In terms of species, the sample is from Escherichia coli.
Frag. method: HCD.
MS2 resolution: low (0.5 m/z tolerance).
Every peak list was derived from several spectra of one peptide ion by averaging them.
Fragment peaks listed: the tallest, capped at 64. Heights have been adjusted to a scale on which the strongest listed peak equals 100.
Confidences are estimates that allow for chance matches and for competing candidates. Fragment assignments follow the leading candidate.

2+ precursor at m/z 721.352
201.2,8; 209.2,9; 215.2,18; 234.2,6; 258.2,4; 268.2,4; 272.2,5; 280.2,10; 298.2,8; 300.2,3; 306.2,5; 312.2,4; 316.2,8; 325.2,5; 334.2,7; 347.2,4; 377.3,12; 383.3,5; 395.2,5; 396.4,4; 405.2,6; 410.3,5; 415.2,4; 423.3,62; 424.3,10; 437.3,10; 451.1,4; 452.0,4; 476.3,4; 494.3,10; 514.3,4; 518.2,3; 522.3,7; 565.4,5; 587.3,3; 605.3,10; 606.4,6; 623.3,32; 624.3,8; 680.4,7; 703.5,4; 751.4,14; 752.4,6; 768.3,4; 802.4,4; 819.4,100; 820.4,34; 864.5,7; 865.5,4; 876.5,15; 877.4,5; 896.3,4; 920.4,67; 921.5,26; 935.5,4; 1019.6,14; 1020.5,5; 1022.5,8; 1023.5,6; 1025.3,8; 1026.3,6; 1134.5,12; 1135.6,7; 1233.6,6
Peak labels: 306.2: y2 +MR, 437.3: y3 +M, 819.4: y6 +PVW, 920.4: y7 +T, 1019.6: y8 +V, 1134.5: y9 +D, 1233.6: y10 +V, 209.2: b2 +Q[Gln->pyro-Glu]P, 423.3: b4 +VD, 522.3: b5 +V, 405.2: b4-18, 280.2: a3, 395.2: a4, 494.3: a5, 605.3: b6-18 or y4-18, 623.3: y4 or b6, 424.3: b4+i, 820.4: y6+i, 921.5: y7+i, 1020.5: y8+i, 1135.6: y9+i
First choice: Q[Gln->pyro-Glu]PVDVTPVWMMR [0.99]
Mods: cyclisation to pyroglutamate on Q1
Calculated monoisotopic mass: 1440.6894 Da
Bonds covered: 7 of 11
Species: Escherichia coli
Residues whose order the peaks leave open: Q1-P2, P7-W9, M11-R12